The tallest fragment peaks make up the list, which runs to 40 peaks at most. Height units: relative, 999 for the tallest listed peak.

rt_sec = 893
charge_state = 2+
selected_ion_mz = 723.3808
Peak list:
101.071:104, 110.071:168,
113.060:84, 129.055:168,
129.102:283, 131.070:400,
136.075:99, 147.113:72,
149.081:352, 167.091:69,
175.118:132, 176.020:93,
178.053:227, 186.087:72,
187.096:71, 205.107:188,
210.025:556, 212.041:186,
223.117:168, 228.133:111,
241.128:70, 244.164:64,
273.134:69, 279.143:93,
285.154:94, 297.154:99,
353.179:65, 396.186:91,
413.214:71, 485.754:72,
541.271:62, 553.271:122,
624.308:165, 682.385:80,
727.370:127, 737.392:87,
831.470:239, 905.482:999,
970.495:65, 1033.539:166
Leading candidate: LNGQQPALASQYR
Confidence: very high, 99%
Mods: none | Molecular formula: C62H100N20O20 | Theoretical neutral mass: 1444.7423 Da | Explained intensity: 37% | Backbone bonds with an ion: 8 of 12 | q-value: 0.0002 | Observed mass: 1444.747 Da
Identified fragments:
- 905.482: y8+
- 1033.539: y9+
- 624.308: y5+
- 175.118: y1+
- 553.271: y4+
- 228.133: b2+
- 101.071: imm(Q)
- 136.075: imm(Y)
- 297.154: int. QPA
- 285.154: b3+
- 396.186: b4-NH3+
- 737.392: y6+
- 413.214: b4+
- 541.271: b5+

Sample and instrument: Taxon: Mus musculus. Experimental condition: strain: C57BL/6; material: testis lysate; treatment: anti-TSSK2 immunoprecipitation; extract: co-immunoprecipitation on Protein G beads. The digestion used trypsin. Data were collected with HCD fragmentation on Q Exactive HF.